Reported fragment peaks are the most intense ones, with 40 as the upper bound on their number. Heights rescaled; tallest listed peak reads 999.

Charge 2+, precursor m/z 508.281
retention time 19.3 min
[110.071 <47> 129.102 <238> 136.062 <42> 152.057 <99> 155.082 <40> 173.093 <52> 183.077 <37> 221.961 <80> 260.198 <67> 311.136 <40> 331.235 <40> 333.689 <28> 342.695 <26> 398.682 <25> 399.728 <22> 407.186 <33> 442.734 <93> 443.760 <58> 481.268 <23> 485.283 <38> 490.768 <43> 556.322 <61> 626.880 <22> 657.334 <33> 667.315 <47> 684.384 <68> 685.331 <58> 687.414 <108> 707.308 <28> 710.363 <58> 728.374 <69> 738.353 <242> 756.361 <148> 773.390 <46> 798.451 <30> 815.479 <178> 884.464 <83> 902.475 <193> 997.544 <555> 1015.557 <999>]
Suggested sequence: EAQAREAKL
Confidence: firm
Molecular formula: C42H74N14O15; Matched intensity: 58%; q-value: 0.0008; Species: Homo sapiens; Precursor neutral mass: 1014.547 Da; Order not fixed by the main ion series: A4-E6
Fragment ions:
a2	173.09
b2-18	183.08
y2	260.20
b3-18	311.14
y3	331.24
y7-17(2+)	399.73
b8(2+)	442.73
y8(2+)	443.76
int(REAK)	485.28
a6	657.33
b6-18	667.32
b6	685.33
y6	687.41
a7	728.37
b7-18	738.35
b7	756.36
y7-17	798.45
y7	815.48
b8	884.46
parent	1015.56

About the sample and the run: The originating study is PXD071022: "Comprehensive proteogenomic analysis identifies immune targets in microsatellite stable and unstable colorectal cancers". Species: Homo sapiens. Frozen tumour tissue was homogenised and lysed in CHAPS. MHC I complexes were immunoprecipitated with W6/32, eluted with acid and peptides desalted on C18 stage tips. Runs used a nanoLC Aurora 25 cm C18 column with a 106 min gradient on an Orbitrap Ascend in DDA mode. A protease was not used on the sample before the peptides were measured. Measured on Orbitrap Ascend.